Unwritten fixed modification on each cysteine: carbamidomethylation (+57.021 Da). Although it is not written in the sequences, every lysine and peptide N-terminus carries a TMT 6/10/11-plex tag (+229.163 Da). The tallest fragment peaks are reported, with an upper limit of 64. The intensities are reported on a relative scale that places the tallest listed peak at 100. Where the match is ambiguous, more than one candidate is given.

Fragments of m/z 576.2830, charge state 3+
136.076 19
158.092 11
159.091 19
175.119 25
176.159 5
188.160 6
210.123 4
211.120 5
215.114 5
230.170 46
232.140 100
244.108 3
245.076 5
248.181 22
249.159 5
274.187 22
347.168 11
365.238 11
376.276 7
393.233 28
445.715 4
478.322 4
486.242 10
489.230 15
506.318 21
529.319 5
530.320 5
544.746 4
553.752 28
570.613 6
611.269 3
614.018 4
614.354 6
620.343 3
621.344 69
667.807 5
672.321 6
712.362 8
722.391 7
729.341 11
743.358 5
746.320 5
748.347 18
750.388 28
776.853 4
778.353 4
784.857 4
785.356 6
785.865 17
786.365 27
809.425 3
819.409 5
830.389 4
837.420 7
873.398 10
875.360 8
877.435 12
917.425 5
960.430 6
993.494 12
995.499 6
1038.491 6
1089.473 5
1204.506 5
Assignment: YLDESSGGWRDGR
Assignment confidence: almost certain
PTMs: only the fixed ones | Formula: C71[13C]4H112N21[15N]O25 | Calculated monoisotopic mass: 1725.8274 Da | Error: -0.1 ppm | Matched intensity: 75% | Cleavages seen: 9 of 12 | Protein: Deoxyribonuclease-2-alpha (DNASE2, O00115) | Organism: Homo sapiens | Order taken from the database: S6-G8, W9-R10
Peak identities: 175.12 is y1, 232.14 is y2, 347.17 is y3, 445.72 is y8++, 489.23 is y9++, 553.75 is y10++, 611.27 is y11++, 667.81 is y12++, 393.23 is b1, 506.32 is b2, 621.34 is b3, 750.39 is b4, 837.42 is b5, 1038.49 is b8, 748.35 is b11++, 158.09 is y1-NH3, 215.11 is y2-NH3, 486.24 is y4-NH3, 672.32 is y5-NH3, 729.34 is y6-NH3, 786.37 is y7-NH3, 873.40 is y8-NH3, 960.43 is y9-NH3, 1089.47 is y10-NH3, 544.75 is y10-H2O++, 1204.51 is y11-NH3, 819.41 is b5-H2O, 365.24 is a1, 478.32 is a2, 722.39 is a4, 809.43 is a5, 570.61 is parent-NH3+++, 244.11 is int GW, 245.08 is int DE, 136.08 is Imm-Y, 159.09 is Imm-W, 230.17 is whole tag

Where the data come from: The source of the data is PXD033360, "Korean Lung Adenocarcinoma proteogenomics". The sample was taken from Homo sapiens. Recorded for this sample: material: lung tissue; clinical group: never-smoker lung adenocarcinoma without EGFR or ALK alteration; extract: tryptic peptides, high-pH reversed-phase fraction, global proteome; fraction: 3. Digest: trypsin. Acquisition details: instrument Q Exactive, fragmentation HCD.